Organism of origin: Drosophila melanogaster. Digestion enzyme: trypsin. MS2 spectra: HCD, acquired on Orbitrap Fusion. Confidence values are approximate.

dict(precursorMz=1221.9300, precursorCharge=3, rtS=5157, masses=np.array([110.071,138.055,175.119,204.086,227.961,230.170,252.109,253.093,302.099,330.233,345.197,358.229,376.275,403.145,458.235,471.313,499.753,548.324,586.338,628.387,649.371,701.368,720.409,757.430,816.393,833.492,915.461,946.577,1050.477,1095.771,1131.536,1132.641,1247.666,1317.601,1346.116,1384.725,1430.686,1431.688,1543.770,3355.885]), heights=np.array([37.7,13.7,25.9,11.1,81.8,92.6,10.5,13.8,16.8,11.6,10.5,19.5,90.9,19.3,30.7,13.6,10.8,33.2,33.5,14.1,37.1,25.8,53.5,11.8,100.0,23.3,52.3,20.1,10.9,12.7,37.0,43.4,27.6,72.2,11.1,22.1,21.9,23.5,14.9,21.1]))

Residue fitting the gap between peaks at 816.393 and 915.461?
The gap amounts to 99.068; the matching residue is valine (V) at residue mass 99.068.

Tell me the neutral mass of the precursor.
It comes to 3662.768 Da, via (m/z − 1.00728) × 3.

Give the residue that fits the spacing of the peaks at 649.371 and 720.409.
Here the gap is 71.038, a match for alanine (A) with its residue mass of 71.037.

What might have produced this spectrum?
[TMT6plex]-GALDDDVTDADIISC[Carbamidomethyl]VEFNHDGELLATGDK[TMT6plex] (0.99)

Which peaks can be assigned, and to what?
b6 = 816.393 | tag ion = 230.170 | y1 = 376.275 | b11 = 1317.601 | y5 = 720.409 | b7 = 915.461 | y9 = 1132.641 | H immonium = 110.071 | y4 = 649.371 | b9 = 1131.536 | b4 = 586.338 | y3 = 548.324 | y10 = 1247.666 | b5 = 701.368 | b12 13C = 1431.688 | y6 = 833.492 | y11 = 1384.725 | b12 = 1430.686 | y7 = 946.577 | b2 = 358.229 | int(TDAD) = 403.145 | int(DAD) = 302.099 | b13 = 1543.770 | int(HD) = 253.093 | b3 = 471.313 | a2 = 330.233 | int(NH) = 252.109

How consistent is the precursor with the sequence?
Against the calculated m/z of 1221.9294, the error is +0.5 ppm.

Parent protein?
Protein phosphatase PP2A 55 kDa regulatory subunit (tws, P36872), residues 72 to 101 (not unique: other genes encoding it, 1).

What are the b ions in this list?
b2, b3, b4, b5, b6, b7, b9, b11, b12 and b13.